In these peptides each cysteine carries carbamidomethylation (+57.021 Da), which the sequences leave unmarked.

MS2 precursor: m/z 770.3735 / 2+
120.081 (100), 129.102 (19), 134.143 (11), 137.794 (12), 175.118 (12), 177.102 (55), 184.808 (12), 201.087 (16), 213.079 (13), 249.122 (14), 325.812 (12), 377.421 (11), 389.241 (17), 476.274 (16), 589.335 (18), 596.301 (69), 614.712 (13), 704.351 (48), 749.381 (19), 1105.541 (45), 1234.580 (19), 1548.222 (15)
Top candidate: GFTEDQLCLSIEK [90%]
Mods: only the fixed ones
Formula: C66H106N16O24S
Theoretical neutral mass: 1538.7287 Da
Error: +2.5 ppm
Intensity explained: 54%
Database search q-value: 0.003
Neutral mass: 1538.732 Da
Order not shown by the fragments: G1-T3, D5-L7, C8-L9, I11-K13
Annotation: [(389.24, "y3+"), (476.27, "y4+"), (749.38, "y6+"), (1105.54, "y9+"), (1234.58, "y10+"), (129.10, "y1-H2O+"), (177.10, "a2+"), (249.12, "int. FT"), (120.08, "imm(F)")]

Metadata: Species in the dataset: Escherichia coli and Bacillus subtilis subsp. subtilis 6051-HGW. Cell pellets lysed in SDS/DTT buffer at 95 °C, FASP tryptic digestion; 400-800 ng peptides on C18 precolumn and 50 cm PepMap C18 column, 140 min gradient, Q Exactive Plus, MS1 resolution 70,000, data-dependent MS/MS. Experimental condition: strain: ATCC 6051; material: cells; medium: Bacillus minimal medium with glucose; treatment: glucose-2-13C labeling; dose: 0% 13C2 glucose (natural abundance). Protease used: trypsin. Instrument used: Q Exactive Plus. Fragmentation used: HCD.